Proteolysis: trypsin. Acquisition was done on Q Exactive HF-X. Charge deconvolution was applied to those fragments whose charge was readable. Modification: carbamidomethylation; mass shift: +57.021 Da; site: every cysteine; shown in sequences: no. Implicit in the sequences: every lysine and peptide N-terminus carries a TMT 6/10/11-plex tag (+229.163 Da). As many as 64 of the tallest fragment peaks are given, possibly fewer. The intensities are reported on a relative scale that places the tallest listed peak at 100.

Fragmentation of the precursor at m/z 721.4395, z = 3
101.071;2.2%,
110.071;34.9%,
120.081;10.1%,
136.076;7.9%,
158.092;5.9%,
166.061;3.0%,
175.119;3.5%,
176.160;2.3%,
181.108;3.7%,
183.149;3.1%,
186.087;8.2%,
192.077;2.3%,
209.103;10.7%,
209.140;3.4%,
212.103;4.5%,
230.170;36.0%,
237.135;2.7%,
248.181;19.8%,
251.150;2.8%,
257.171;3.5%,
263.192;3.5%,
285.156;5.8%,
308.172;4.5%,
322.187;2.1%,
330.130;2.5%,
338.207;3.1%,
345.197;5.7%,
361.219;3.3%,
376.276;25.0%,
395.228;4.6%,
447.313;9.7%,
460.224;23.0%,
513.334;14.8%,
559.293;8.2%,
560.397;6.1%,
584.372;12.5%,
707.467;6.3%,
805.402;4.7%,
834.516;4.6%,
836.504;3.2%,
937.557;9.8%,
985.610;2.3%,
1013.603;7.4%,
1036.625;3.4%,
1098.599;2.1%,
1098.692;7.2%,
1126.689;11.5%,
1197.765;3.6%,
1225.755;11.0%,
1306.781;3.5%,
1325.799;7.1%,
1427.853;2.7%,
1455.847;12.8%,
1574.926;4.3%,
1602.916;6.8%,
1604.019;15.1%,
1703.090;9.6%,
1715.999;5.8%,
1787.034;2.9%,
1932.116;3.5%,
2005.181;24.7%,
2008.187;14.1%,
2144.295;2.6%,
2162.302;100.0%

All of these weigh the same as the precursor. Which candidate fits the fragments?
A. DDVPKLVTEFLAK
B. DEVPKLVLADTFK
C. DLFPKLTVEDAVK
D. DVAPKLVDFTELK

Option A, DDVPKLVTEFLAK.

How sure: 0.99
Interpreted peaks: y1 +K 376.276 | y2 +A 447.313 | y3 +L 560.397 | y4 +F 707.467 | y5 +E 836.504 | y6 +T 937.557 | y7 +V 1036.625 | y10 +PKL 1604.019 | y11 +V 1703.090 | b1 +D 345.197 | b2 +D 460.224 | b3 +V 559.293 | b5 +PK 1013.603 | b6 +L 1126.689 | b7 +V 1225.755 | b9 +TE 1455.847 | b10 +F 1602.916 | b11 +L 1715.999 | b12 +A 1787.034 | a5 985.610 | a6 1098.692 | a7 1197.765 | a9 1427.853 | a10 1574.926 | parent 2162.302 | imm. F 120.081 | whole tag 230.170